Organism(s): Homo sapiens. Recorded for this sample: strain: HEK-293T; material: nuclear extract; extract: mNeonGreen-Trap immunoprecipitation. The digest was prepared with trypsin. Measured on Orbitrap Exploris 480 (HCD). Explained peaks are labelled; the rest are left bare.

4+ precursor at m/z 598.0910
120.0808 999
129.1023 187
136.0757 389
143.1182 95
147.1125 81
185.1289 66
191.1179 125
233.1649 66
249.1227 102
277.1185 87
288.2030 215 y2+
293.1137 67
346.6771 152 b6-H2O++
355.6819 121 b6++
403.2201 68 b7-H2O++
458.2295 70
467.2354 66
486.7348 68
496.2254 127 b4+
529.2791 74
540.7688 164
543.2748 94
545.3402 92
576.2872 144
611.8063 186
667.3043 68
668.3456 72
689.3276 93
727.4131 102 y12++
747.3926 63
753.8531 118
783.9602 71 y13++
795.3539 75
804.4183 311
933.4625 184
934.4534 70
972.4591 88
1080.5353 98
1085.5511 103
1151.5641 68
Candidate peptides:
  RDSHLTLLNQLLQGLRQDLR, 90%
Formula: C102H177N35O31 | Calculated monoisotopic mass: 2388.3350 Da | From protein: Large ribosomal subunit protein bL17m (MRPL17, Q9NRX2) | Residues: 138-157 | Organism: Homo sapiens | Observed mass: 2388.335 Da | Order taken from the database: R1-H4, L5-T6, N9-D18, L19-R20